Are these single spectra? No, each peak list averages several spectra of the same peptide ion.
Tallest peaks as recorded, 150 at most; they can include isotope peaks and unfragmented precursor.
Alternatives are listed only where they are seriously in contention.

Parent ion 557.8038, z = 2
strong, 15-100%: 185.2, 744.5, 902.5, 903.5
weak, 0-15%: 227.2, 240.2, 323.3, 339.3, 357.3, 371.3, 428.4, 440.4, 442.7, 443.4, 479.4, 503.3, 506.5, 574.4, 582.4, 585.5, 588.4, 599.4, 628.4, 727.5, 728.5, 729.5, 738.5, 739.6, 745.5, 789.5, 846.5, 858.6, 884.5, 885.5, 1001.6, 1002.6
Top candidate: LVGTVGFHER [0.99]
Chemical formula: C50H79N15O14 | Share of listed intensity explained: 77% | Bond coverage: 5 of 9
Assignments: 185.2 (a2), 323.3 (y5^2), 371.3 (b4), 588.4 (y4), 628.4 (y5-NH3), 744.5 (y6), 745.5 (y6 isotope), 884.5 (y8-H2O), 902.5 (y8), 903.5 (y8 isotope), 1001.6 (y9), 1002.6 (y9 isotope)

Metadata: Organism: Zea mays. Precursors were fragmented using HCD. Fragment m/z values are accurate only to about 0.5.